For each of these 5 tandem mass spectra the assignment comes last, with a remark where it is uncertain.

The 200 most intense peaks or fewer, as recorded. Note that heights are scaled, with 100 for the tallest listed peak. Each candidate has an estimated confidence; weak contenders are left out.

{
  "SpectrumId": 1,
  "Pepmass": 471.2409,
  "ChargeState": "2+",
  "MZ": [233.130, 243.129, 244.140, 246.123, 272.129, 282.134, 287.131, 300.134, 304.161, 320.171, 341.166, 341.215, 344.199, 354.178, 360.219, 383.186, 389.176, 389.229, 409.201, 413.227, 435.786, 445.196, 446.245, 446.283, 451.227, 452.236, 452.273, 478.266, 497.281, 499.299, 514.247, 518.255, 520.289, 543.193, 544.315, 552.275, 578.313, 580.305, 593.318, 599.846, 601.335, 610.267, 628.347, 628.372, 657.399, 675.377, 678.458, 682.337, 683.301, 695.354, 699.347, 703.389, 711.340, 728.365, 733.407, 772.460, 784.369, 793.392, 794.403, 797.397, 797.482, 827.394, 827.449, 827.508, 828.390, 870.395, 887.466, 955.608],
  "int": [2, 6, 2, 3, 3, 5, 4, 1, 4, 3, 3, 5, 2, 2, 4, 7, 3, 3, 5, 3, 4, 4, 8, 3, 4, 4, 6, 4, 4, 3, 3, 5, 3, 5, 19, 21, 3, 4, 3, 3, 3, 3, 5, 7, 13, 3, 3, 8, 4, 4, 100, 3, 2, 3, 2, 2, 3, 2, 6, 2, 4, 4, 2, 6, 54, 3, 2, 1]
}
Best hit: IEFTFER
How sure: 90%
Lower-ranked matches: nothing close
Ion assignments: 304.161 y(2)+ | 451.227 y(3)+ | 552.275 y(4)+ | 699.347 y(5)+ | 828.390 y(6)+ | 243.129 b(2)+ | 287.131 y(2)-NH3+ | 341.166 y(5)-H2O++

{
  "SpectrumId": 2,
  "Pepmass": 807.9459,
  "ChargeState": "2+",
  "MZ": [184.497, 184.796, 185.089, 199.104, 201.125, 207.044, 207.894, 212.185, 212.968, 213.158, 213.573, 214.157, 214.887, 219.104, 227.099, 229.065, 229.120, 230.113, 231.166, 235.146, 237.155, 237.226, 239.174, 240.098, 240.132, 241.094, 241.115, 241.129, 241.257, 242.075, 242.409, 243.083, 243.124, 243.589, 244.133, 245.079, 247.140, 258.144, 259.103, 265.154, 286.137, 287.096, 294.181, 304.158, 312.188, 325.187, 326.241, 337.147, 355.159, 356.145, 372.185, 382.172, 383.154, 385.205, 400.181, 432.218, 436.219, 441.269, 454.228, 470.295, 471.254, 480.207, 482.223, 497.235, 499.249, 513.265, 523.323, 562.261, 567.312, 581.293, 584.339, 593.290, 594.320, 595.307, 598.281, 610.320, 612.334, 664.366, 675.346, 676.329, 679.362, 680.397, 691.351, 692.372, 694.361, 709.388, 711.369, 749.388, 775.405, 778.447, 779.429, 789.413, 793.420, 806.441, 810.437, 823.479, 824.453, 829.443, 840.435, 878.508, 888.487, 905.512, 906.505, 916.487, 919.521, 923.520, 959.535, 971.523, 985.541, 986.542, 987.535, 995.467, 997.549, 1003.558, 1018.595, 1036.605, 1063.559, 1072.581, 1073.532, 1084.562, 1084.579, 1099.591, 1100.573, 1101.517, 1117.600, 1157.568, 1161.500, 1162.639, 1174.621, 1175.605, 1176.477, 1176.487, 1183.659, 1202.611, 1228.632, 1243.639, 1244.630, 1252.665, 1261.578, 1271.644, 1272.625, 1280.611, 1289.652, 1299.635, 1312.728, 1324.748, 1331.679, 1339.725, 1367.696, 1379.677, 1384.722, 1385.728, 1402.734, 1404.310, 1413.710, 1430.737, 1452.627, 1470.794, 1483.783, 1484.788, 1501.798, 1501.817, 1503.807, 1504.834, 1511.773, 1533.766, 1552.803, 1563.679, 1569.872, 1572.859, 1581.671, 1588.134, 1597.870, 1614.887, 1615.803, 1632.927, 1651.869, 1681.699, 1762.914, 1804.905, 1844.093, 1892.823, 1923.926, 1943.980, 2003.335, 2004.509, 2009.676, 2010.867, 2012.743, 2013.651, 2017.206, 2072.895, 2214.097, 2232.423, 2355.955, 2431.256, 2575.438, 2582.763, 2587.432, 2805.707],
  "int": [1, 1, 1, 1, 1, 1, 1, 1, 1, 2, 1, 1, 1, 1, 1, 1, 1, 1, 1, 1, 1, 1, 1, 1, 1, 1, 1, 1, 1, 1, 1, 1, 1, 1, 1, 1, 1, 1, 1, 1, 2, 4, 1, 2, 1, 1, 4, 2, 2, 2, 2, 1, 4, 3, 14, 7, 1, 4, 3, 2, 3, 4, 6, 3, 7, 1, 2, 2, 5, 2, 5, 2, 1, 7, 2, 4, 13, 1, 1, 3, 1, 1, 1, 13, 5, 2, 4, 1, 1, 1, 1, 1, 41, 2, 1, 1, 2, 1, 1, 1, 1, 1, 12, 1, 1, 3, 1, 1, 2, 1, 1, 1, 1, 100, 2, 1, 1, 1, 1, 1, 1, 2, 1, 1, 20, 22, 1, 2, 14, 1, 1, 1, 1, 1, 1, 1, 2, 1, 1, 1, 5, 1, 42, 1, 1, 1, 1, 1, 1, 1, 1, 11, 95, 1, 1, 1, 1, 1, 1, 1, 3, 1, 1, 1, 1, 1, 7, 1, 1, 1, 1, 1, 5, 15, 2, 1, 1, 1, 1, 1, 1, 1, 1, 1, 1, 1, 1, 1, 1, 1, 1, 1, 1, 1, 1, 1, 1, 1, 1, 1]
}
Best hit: none found

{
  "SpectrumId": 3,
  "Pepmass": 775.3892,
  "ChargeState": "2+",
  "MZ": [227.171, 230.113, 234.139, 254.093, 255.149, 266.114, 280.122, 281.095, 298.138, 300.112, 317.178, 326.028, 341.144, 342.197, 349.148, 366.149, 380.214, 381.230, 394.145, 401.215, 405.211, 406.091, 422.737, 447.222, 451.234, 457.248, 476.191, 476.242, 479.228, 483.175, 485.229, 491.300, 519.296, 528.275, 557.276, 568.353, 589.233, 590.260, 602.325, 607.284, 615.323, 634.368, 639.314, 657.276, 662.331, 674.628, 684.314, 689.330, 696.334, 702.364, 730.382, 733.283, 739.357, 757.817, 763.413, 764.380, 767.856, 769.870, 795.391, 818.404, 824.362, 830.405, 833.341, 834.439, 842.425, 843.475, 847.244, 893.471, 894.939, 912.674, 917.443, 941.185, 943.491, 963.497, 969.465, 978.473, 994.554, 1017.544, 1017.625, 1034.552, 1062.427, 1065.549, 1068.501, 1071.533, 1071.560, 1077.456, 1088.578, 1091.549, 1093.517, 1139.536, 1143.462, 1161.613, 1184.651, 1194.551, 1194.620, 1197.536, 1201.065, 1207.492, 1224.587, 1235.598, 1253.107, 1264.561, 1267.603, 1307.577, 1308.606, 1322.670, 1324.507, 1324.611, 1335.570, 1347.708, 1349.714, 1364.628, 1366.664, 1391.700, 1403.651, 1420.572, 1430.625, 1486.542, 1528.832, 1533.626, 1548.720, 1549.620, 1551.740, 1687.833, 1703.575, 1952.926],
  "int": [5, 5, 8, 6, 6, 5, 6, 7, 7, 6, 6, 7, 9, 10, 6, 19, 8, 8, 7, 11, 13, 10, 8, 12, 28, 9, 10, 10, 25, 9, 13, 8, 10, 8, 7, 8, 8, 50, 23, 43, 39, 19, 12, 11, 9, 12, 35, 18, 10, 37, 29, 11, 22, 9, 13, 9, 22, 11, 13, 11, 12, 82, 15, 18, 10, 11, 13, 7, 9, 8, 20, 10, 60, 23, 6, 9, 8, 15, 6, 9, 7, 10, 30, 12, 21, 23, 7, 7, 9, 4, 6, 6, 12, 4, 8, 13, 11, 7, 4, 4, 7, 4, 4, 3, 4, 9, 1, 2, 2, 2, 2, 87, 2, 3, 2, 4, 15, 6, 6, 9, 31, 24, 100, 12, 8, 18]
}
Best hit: no peptide assigned

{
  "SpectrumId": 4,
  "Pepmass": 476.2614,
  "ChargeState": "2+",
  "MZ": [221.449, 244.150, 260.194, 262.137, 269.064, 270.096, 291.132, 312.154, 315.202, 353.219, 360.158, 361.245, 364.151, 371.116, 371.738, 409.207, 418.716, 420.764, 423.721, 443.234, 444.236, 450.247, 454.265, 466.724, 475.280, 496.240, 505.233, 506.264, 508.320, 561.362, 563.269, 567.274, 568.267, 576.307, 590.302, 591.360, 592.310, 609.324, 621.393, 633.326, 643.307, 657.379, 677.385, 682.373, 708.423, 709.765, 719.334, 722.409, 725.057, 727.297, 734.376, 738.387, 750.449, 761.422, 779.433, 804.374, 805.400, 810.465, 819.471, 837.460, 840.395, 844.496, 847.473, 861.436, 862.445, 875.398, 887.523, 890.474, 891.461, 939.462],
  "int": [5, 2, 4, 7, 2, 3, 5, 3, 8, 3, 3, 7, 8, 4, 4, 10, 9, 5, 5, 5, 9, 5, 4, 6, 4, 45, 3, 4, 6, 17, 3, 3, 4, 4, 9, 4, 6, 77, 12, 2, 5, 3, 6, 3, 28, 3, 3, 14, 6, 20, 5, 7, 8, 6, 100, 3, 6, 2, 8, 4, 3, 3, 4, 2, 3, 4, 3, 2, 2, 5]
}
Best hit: no confident match

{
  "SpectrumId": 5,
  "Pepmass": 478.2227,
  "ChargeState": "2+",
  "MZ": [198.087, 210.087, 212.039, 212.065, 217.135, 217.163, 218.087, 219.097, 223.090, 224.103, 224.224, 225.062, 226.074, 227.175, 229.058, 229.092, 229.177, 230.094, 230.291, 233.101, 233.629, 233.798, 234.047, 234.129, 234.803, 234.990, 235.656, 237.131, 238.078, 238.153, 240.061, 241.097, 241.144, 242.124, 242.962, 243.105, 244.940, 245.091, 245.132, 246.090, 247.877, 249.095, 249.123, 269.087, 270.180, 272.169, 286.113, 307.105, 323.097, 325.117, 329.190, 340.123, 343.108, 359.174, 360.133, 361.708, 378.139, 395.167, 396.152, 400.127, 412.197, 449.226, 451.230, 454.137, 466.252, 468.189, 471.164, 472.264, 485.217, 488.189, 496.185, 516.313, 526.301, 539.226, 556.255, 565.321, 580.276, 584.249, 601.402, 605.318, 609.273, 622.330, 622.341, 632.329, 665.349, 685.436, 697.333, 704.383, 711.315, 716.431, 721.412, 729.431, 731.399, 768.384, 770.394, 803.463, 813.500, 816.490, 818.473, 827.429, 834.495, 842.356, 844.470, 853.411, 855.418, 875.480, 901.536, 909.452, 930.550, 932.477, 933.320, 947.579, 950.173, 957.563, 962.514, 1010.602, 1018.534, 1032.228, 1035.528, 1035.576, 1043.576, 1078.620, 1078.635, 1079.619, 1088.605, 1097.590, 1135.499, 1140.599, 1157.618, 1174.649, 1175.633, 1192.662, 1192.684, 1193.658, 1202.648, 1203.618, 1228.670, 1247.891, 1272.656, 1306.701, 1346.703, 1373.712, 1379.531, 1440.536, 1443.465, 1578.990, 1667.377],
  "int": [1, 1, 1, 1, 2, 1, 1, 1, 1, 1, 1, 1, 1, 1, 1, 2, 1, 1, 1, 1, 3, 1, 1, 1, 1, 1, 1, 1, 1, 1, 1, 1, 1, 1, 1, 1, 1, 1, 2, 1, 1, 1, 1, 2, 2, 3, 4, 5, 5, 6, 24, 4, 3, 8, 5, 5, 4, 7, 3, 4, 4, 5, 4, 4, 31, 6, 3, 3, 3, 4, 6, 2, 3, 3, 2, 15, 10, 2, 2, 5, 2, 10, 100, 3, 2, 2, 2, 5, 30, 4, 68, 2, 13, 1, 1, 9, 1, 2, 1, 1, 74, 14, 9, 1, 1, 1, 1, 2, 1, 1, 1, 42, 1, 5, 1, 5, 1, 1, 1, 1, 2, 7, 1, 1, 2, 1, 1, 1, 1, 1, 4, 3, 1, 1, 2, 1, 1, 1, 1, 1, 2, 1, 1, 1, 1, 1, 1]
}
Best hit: IMMEFER
How sure: 65%
Lower-ranked matches: nothing close
Ion assignments: 451.230 y(3)+ | 580.276 y(4)+ | 711.315 y(5)+ | 842.356 y(6)+ | 245.132 b(2)+ | 217.135 a(2)+

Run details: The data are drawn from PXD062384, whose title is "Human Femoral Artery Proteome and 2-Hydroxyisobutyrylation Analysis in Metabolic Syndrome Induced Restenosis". The biological material was derived from Homo sapiens. Digestion protease: trypsin. Instrument = timsTOF Pro. Fragment m/z values are singly charged equivalents where a charge could be assigned, and as recorded otherwise.